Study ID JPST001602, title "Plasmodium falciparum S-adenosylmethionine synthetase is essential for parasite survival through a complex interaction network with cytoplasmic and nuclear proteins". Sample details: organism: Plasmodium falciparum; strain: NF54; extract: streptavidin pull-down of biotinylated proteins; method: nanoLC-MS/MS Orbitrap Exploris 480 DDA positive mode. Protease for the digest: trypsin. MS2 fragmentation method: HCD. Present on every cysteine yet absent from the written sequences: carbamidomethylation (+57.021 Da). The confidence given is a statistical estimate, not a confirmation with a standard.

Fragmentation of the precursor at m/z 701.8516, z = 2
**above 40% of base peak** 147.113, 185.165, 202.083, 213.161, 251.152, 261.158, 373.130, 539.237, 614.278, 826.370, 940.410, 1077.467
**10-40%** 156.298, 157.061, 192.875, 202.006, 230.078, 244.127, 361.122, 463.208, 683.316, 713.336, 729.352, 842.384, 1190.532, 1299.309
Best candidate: IVLHNSEFSDNK
Certainty: almost certain, 99%
Mods: none
Formula: C61H95N17O21
Monoisotopic mass: 1401.6888 Da
Bond coverage: 7 of 11
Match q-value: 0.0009
Interpreted peaks: 147.113: y1, 261.158: y2, 463.208: y4, 826.370: y7, 940.410: y8, 1077.467: y9, 539.237: y9++, 1190.532: y10, 213.161: b2, 244.127: y2-NH3, 185.165: a2, 202.083: int. NS, 230.078: int. DN, 251.152: int. LH